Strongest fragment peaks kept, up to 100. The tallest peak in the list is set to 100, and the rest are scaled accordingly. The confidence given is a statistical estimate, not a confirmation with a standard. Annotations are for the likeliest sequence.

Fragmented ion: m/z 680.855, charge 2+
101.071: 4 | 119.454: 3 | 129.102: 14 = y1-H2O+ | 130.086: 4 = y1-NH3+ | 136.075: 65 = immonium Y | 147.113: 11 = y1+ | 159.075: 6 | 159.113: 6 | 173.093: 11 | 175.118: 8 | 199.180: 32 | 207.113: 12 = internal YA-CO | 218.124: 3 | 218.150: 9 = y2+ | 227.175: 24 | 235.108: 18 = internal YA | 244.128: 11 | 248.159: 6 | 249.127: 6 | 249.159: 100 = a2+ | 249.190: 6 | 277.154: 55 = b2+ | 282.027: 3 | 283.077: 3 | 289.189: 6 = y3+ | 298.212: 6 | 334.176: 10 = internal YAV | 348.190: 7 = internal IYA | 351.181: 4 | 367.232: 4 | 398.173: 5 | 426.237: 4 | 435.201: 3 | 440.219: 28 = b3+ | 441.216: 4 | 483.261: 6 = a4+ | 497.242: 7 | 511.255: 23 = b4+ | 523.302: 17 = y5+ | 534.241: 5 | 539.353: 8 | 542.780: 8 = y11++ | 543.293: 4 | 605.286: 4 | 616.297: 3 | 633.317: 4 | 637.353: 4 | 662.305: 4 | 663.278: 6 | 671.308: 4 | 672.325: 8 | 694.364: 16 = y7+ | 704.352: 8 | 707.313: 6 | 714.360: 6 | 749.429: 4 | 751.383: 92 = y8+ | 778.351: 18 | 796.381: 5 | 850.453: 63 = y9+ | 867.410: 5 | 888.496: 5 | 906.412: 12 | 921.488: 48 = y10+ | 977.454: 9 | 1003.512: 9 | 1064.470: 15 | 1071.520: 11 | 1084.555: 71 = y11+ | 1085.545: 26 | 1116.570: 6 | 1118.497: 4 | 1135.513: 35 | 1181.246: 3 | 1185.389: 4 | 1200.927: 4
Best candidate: YIYAVGGNPHAAK
ID confidence: very strong
Chemical formula: C63H93N17O17; Theoretical neutral mass: 1359.6935 Da; Intensity explained: 62%; Cleavages seen: 9 of 12

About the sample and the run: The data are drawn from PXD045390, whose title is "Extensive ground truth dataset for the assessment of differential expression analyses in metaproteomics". Digestion: trypsin. Instrument: Orbitrap Exploris 480 (fragmentation by HCD).